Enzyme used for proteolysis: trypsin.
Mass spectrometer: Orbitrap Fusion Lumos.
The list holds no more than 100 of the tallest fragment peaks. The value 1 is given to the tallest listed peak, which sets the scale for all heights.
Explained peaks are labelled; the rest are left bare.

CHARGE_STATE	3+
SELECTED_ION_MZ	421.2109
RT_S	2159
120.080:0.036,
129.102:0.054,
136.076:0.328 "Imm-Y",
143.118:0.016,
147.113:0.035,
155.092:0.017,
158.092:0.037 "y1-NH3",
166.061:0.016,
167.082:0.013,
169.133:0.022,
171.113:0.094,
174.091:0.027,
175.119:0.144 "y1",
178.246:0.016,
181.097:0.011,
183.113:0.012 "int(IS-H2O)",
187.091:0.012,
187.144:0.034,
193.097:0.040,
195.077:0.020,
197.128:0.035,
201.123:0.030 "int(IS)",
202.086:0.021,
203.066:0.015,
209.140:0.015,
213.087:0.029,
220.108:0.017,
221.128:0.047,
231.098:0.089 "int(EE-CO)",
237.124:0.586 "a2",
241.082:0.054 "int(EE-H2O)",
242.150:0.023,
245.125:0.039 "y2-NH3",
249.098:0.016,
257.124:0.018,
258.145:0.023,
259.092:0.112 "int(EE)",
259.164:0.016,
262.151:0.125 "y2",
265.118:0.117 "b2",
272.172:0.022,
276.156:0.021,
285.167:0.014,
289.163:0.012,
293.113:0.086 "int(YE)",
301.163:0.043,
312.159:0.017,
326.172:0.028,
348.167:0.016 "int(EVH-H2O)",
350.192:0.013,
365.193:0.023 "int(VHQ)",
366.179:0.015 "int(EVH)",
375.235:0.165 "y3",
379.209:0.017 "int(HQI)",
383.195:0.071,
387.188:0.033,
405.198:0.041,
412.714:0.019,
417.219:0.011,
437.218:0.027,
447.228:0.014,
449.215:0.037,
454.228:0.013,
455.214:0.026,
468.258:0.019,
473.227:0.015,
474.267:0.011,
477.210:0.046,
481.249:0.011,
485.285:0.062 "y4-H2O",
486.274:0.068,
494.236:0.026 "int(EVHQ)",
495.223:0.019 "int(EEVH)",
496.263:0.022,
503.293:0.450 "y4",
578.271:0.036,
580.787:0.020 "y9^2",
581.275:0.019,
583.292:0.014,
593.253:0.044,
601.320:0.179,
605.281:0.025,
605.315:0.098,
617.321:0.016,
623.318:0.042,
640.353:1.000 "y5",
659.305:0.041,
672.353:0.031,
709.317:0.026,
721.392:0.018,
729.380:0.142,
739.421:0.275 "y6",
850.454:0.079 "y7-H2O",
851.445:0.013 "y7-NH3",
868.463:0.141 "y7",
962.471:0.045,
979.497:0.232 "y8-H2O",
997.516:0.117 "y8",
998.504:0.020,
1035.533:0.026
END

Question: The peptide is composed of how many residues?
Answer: The peptide is 10 residues long.

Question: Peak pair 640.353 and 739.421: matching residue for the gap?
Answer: That is a gap of 99.068, so it matches valine (V) (residue mass 99.068).

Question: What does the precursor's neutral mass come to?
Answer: The m/z less the proton mass (1.00728), all multiplied by 3, is 1260.611 Da.

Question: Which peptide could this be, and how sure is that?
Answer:
  TYEEVHQISR, 0.99
Looks chimeric with: LGAPVEEK, charge 2, m/z 421.73; its peaks: y1 147.113, b2 171.113, b3 242.150, y2 276.156, y3 405.198, y5 601.320, y6 672.353, y7 729.380